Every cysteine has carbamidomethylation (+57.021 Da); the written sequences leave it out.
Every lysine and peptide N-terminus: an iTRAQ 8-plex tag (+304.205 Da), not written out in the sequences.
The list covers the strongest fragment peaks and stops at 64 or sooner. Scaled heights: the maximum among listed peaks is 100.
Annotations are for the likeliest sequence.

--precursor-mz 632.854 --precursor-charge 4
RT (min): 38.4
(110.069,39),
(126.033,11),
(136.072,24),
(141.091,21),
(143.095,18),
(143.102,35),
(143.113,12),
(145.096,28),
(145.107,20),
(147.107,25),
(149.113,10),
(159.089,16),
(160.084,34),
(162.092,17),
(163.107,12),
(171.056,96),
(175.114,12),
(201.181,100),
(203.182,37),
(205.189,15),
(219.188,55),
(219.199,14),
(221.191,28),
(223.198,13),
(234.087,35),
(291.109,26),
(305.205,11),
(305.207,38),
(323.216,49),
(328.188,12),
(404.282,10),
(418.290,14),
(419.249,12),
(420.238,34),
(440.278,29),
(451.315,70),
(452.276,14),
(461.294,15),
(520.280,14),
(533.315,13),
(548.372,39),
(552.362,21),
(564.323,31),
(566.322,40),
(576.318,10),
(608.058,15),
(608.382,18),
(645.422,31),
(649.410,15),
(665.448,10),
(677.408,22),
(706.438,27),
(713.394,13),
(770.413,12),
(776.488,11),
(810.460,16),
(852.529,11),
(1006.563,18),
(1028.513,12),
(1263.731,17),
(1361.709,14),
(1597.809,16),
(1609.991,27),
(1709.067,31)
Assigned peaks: {"y(3)^2": 323.216, "y(1)": 451.315, "b(1)": 452.276, "y(2)": 548.372, "b(2)": 566.322, "y(3)": 645.422, "b(3)": 713.394, "b(4)": 770.413, "b(6)": 1028.513}
Possible peptides:
* FNFGEEEFKFPPK, probability 99%
PTMs: only the fixed ones; Cleavages seen: 8 of 12; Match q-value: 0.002; Organism: Mus musculus

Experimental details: The sample material stems from Mus musculus. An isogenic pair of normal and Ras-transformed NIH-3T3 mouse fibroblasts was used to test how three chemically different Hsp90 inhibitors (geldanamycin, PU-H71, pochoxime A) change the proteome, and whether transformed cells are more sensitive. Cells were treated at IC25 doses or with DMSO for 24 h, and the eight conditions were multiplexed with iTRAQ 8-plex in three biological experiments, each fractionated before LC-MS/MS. Recorded for this sample: material: cultured fibroblast cells; time: 24 h treatment; medium: DMEM with 10% fetal bovine serum; mixed in run: normal NIH-3T3 and Ras-transformed NIH-3T3 cells treated with vehicle (DMSO), geldanamycin, PU-H71 or pochoxime A. The peptides come from proteins digested with trypsin. Measured on TripleTOF 5600.